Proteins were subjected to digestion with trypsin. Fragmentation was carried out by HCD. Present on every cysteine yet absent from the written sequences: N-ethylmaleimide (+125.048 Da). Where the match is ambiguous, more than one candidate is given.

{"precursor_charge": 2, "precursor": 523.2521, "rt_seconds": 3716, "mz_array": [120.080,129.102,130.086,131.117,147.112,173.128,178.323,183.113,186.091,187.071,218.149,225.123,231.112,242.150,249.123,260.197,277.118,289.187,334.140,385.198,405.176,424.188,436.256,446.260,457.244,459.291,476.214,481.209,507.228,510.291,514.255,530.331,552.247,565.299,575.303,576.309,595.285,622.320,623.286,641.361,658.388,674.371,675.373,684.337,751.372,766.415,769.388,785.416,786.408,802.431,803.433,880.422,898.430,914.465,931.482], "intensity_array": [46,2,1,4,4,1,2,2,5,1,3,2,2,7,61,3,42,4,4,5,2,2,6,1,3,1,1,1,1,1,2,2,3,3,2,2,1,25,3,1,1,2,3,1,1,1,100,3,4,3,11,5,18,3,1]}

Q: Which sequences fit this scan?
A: {"FEFGEFAAK": 0.99}

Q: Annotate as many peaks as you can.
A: 147.112 is y1; 218.149 is y2; 289.187 is y3; 436.256 is y4; 565.299 is y5; 622.320 is y6; 769.388 is y7; 385.198 is y7++; 898.430 is y8; 277.118 is b2; 424.188 is b3; 481.209 is b4; 129.102 is y1-H2O; 130.086 is y1-NH3; 751.372 is y7-H2O; 880.422 is y8-H2O; 249.123 is a2; 187.071 is internal GE; 334.140 is internal EFG; 405.176 is internal GEFA; 120.080 is imm F

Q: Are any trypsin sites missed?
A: It has none.

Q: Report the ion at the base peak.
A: m/z 769.388 is assigned as y7, that is, the last 7 residues (FGEFAAK), charge 1+.